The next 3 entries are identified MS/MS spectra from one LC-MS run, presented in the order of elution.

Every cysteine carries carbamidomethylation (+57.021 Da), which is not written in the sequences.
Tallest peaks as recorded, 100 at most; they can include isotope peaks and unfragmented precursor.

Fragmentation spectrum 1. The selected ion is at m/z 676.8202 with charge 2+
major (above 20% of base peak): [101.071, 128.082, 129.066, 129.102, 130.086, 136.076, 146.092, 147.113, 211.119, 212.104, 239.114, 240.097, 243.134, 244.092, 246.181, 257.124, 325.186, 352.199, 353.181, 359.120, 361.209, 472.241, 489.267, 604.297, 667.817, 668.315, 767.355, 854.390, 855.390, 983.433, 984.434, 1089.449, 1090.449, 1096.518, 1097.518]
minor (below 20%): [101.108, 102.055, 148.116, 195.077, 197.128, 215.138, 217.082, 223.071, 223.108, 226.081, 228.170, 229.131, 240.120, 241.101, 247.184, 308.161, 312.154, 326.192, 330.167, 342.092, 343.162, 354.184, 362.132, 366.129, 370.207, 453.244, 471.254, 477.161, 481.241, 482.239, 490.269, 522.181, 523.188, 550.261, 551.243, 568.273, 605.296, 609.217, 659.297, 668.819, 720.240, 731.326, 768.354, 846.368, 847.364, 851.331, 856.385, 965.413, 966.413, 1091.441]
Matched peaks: 147.113 [y1 +K]; 246.181 [y2 +V]; 361.209 [y3 +D]; 489.267 [y4 +Q]; 604.297 [y5 +D]; 767.355 [y6 +Y]; 854.390 [y7 +S]; 983.433 [y8 +E]; 1096.518 [y9 +I]; 257.124 [b2 +QQ]; 370.207 [b3 +I]; 129.102 [y1-H2O]; 130.086 [y1-NH3]; 228.170 [y2-H2O]; 471.254 [y4-H2O]; 472.241 [y4-NH3]; 965.413 [y8-H2O]; 239.114 [b2-H2O]; 240.097 [b2-NH3]; 352.199 [b3-H2O]; 353.181 [b3-NH3]; 481.241 [b4-H2O]; 568.273 [b5-H2O]; 846.368 [b7-H2O]; 1089.449 [b9-H2O]; 101.071 [a1]; 229.131 [a2]; 667.817 [p-H2O(2+)]; 215.138 [int. IE-CO]; 217.082 [int. ES]; 243.134 [int. IE]; 244.092 [int. DQ]; 312.154 [int. IES-H2O]; 330.167 [int. IES]; 343.162 [int. QDV]; 359.120 [int. DQD]; 366.129 [int. SYD]; 522.181 [int. YDQD]; 101.108 [imm K]; 102.055 [imm E]; 136.076 [imm Y]; 148.116 [y1 isotope]; 240.120 [b2-H2O isotope]; 241.101 [b2-NH3 isotope]; 247.184 [y2 isotope]; 354.184 [b3-NH3 isotope]; 490.269 [y4 isotope]; 523.188 [int. YDQD isotope]; 605.296 [y5 isotope]; 668.315 [p-H2O(2+) isotope]; 668.819 [p-H2O(2+) 2nd isotope]; 768.354 [y6 isotope]; 855.390 [y7 isotope]; 966.413 [y8-H2O isotope]; 984.434 [y8 isotope]; 1090.449 [b9-H2O isotope]; 1097.518 [y9 isotope]
Top candidate: QQIESYDQDVK - 99%
Modified residues: none; Explained intensity: 78%; Bond coverage: 9 of 10; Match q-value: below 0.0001; Precursor neutral mass: 1351.626 Da

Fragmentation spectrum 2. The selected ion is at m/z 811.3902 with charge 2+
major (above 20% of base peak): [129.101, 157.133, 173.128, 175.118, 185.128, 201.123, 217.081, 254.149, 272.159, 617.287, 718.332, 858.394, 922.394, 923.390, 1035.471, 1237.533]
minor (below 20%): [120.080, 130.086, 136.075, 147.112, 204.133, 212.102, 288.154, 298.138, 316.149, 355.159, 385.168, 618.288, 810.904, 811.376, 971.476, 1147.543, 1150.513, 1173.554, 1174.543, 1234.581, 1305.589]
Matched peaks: 147.112 [y1 +K]; 204.133 [y2 +G]; 617.287 [y6]; 718.332 [y7 +T]; 922.394 [y9 +GM(ox)]; 1035.471 [y10 +L]; 1237.533 [y12 +SD]; 185.128 [b2 +AL]; 272.159 [b3 +S]; 129.101 [y1-H2O]; 130.086 [y1-NH3]; 858.394 [y9-CH4SO]; 971.476 [y10-CH4SO]; 254.149 [b3-H2O]; 157.133 [a2]; 173.128 [int. LS-CO]; 201.123 [int. LS]; 212.102 [int. PN]; 288.154 [int. SLS]; 298.138 [int. LSD-H2O]; 316.149 [int. LSD]; 618.288 [y6 isotope]; 923.390 [y9 isotope]
Top candidate: ALSLSDLGM(ox)TPNSDGK - 99%
Modified residues: oxidation on M9; Explained intensity: 79%; Bond coverage: 9 of 15; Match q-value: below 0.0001; Precursor neutral mass: 1620.766 Da

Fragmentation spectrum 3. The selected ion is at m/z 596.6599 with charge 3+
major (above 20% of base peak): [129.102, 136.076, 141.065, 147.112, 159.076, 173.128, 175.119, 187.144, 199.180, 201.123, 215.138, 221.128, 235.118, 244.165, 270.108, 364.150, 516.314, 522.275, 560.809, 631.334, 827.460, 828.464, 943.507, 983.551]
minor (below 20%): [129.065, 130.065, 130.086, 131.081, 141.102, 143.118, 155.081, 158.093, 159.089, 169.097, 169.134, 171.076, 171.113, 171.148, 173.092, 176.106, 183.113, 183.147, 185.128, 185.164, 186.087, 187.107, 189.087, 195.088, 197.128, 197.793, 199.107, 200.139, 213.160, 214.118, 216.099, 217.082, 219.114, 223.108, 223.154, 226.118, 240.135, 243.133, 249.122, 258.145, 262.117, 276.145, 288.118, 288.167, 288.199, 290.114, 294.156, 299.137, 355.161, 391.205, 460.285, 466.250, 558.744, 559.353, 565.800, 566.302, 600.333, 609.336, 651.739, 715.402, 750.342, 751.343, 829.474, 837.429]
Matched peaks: 175.119 [y1 +R]; 516.314 [y4 +LLD]; 631.334 [y5 +D]; 827.460 [y7 +PV]; 983.551 [y9 +GV]; 560.809 [y10(2+) +H]; 609.336 [y11(2+) +P]; 159.076 [b2 +GT]; 288.118 [b3 +E]; 158.093 [y1-NH3]; 600.333 [y11-H2O(2+)]; 141.065 [b2-H2O]; 270.108 [b3-H2O]; 131.081 [a2]; 294.156 [int. HGV]; 828.464 [y7 isotope]; 829.474 [y7 2nd isotope]
Top candidate: GTEVIAPHGVPVDLLDR - 99%
Modified residues: none; Explained intensity: 31%; Bond coverage: 9 of 16; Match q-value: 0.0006; Precursor neutral mass: 1786.958 Da

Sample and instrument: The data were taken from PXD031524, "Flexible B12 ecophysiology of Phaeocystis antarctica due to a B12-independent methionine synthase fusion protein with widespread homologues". Organism(s): Phaeocystis antarctica. The proteins had been digested by trypsin. MS used: Q Exactive.